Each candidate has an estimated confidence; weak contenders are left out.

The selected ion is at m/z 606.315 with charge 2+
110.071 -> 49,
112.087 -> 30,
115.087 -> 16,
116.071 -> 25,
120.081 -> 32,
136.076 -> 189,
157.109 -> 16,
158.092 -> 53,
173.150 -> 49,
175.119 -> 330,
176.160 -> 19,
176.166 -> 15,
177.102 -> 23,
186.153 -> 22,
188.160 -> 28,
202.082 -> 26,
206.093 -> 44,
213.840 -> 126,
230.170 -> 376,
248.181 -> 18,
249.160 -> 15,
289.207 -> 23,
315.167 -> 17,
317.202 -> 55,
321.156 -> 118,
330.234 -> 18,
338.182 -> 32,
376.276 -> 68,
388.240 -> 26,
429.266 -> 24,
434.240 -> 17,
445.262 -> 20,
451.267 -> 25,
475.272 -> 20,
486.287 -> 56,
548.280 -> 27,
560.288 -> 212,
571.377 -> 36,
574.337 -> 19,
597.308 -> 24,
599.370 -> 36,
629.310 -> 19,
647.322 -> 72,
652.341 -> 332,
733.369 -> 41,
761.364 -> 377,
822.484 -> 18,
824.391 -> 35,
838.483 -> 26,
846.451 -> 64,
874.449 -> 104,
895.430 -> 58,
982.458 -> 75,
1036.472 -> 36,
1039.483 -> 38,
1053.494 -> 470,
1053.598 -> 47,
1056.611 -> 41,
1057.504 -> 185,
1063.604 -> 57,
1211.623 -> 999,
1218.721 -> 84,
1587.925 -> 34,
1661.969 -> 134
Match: [TMT6plex]-SAGDSNIYR
Estimated probability: 99%
Modifications: a TMT 6/10/11-plex tag on the N-terminus
Matched intensity: 65%
Bond coverage: 8 of 8
Protein: Isoform 3 of Actin-binding LIM protein 3 (ABLIM3, O94929-3)
Taxon: Homo sapiens
Residues whose order the peaks leave open: none
Fragment matches:
175.119  y1+
338.182  y2+
451.267  y3+
652.341  y5+
824.391  y7+
895.430  y8+
317.202  b1+
388.240  b2+
445.262  b3+
560.288  b4+
647.322  b5+
761.364  b6+
874.449  b7+
157.109  y1-H2O+
158.092  y1-NH3+
321.156  y2-NH3+
434.240  y3-NH3+
548.280  y4-NH3+
629.310  b5-H2O+
289.207  a1+
733.369  a6+
846.451  a7+
597.308  prec-H2O++
1211.623  prec+
315.167  internal SNI
112.087  immonium R-NH3
136.076  immonium Y
230.170  whole tag

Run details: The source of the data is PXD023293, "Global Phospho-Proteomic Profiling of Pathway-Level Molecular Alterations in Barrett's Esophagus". Sample: Homo sapiens. The sample: material: esophageal biopsy; multiplexed: Barrett's esophagus, paired adjacent normal and non-Barrett's control biopsies. Enzyme used for proteolysis: trypsin. MS instrument: Q Exactive HF-X. Fragment peaks have been charge-reduced to 1+ wherever their charge could be determined.